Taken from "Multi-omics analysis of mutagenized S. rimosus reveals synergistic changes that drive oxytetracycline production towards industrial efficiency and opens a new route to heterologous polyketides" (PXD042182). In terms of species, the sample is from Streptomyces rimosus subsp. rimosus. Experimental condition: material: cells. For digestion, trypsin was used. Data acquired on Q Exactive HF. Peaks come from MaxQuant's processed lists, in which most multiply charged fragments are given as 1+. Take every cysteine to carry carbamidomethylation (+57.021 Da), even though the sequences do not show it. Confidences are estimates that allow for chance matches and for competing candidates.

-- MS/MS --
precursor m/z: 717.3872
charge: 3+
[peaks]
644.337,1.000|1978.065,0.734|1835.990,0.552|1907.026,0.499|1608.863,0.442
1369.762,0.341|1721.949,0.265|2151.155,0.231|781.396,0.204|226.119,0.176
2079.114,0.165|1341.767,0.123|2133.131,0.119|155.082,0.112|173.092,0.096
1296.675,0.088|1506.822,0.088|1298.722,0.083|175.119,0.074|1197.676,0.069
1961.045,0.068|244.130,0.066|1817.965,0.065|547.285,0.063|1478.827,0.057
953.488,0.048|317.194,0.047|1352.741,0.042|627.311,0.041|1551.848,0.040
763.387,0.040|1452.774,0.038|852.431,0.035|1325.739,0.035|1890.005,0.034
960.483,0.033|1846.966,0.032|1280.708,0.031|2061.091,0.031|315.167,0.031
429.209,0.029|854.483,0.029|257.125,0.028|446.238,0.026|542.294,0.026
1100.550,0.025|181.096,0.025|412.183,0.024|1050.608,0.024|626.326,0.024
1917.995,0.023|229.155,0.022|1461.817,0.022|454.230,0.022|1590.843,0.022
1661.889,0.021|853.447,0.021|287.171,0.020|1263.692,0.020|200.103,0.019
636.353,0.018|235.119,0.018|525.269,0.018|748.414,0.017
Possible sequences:
1. ATAANLGVRPVFTAHPTEAAR | 99%
Modified residues: none
Chemical formula: C94H152N30O28
Error: +0.2 ppm
Share of listed intensity explained: 90%
Bond coverage: 18 of 20
Protein: Phosphoenolpyruvate carboxylase (ppc, A0ABY3Z4W4)
Protein positions: 137-157
Protein's organism: Streptomyces rimosus
Measured neutral mass: 2149.140 Da
Stretches of unproven order: P10-V11
Explained peaks:
y6	644.337
y19	1978.065
y17	1835.990
y18	1907.026
y15	1608.863
b14	1369.762
y16	1721.949
y7	781.396
b3-H2O	226.119
y20	2079.114
a14	1341.767
b2-H2O	155.082
b2	173.092
y12	1296.675
b15	1506.822
b13	1298.722
y1	175.119
b12	1197.676
y19-NH3	1961.045
b3	244.130
y17-H2O	1817.965
y5	547.285
a15	1478.827
y9	953.488
y3	317.194
b14-NH3	1352.741
y6-NH3	627.311
y14	1551.848
y7-H2O	763.387
y13	1452.774
y8	852.431
y18-NH3	1890.005
b13-H2O	1280.708
y20-H2O	2061.091
b4	315.167
b5	429.209
b9	854.483
int(AAN)	257.125
y4	446.238
b6	542.294
y10	1100.550
b5-NH3	412.183
b11	1050.608
y6-H2O	626.326
y15-H2O	1590.843
a4	287.171
int(HP)	235.119
b6-NH3	525.269